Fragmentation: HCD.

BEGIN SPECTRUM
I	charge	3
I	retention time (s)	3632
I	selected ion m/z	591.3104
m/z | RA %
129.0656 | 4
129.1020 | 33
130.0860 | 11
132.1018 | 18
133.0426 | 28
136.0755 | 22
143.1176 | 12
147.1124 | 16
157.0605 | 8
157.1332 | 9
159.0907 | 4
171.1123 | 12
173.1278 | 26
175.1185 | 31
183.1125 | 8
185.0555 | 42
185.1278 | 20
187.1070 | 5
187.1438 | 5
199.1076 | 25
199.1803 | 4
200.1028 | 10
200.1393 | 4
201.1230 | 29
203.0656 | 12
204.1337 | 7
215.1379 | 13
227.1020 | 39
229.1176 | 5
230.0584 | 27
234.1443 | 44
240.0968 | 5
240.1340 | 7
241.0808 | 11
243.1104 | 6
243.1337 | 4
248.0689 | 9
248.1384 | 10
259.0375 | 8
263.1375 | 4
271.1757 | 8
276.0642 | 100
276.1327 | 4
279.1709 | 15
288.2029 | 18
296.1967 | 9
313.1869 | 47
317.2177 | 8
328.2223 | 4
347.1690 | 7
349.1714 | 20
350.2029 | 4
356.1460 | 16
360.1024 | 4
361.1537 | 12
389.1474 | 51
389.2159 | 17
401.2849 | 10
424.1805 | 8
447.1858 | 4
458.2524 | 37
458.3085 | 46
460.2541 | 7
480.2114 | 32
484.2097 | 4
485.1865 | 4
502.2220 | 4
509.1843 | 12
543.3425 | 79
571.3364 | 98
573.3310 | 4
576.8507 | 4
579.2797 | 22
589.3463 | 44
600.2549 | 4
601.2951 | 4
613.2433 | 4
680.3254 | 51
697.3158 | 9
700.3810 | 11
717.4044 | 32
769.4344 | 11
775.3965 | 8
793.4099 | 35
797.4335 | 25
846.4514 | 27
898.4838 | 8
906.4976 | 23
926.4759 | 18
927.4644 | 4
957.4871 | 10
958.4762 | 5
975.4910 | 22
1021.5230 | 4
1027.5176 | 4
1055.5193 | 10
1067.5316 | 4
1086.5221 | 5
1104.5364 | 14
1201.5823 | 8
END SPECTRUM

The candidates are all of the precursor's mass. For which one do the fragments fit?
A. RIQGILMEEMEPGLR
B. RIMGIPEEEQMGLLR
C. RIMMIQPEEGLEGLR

B; RIMGIPEEEQMGLLR. How many b and y ions does each candidate match? 3 for A, 17 for B and 3 for C.

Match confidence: very strong
Labelled peaks: y1 at 175.1185, y2 at 288.2029, y3 at 401.2849, y4 at 458.3085, y5 at 589.3463, y6 at 717.4044, y7 at 846.4514, y8 at 975.4910, y9 at 1104.5364, y10 at 1201.5823, y10++ at 601.2951, b3++ at 201.1230, b4 at 458.2524, b5 at 571.3364, b7 at 797.4335, b8 at 926.4759, b9 at 1055.5193, y2-NH3 at 271.1757, y6-NH3 at 700.3810, y8-H2O at 957.4871, y8-NH3 at 958.4762, y9-H2O at 1086.5221, a5 at 543.3425, a7 at 769.4344, a8 at 898.4838, a9 at 1027.5176, int. PEE at 356.1460, int. EQM at 389.1474, int. PEEE at 485.1865, int. PEEEQ at 613.2433